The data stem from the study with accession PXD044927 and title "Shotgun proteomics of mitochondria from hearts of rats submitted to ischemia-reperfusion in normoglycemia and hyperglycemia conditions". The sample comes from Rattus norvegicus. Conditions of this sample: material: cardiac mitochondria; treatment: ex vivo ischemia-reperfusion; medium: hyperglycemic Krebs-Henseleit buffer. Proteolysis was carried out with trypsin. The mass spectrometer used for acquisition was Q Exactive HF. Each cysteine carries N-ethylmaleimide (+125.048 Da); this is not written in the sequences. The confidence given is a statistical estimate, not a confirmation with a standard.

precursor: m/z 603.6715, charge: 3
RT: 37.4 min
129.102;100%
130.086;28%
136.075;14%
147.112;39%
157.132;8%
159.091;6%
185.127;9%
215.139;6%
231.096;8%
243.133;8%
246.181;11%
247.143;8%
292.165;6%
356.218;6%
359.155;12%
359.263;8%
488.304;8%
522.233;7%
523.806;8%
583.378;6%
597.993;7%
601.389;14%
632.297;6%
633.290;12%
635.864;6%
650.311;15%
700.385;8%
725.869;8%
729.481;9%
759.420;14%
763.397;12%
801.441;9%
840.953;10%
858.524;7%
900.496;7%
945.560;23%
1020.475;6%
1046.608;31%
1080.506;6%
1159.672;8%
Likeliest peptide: KYTEQITSEKLELVK
Match confidence: 0.99
Modifications: none
Molecular formula: C81H137N19O27
Calculated monoisotopic mass: 1807.9931 Da
Mass error: -0.3 ppm
Share of listed intensity explained: 89%
Species: Rattus norvegicus
Order not shown by the fragments: T3-Q5
Explained peaks: {"147.112": "y1+", "246.181": "y2+", "359.263": "y3+", "488.304": "y4+", "601.389": "y5+", "729.481": "y6+", "858.524": "y7+", "945.560": "y8+", "1046.608": "y9+", "523.806": "y9++", "1159.672": "y10+", "759.420": "y13++", "840.953": "y14++", "292.165": "b2+", "650.311": "b5+", "763.397": "b6+", "1080.506": "b9+", "725.869": "b12++", "129.102": "y1-H2O+", "130.086": "y1-NH3+", "583.378": "y5-H2O+", "635.864": "y11-NH3++", "700.385": "y12-NH3++", "632.297": "b5-H2O+", "633.290": "b5-NH3+", "597.993": "precursor-NH3+++", "215.139": "int IT", "231.096": "int TE", "243.133": "int LE", "356.218": "int LEL", "359.155": "int TEQ", "136.075": "imm. Y"}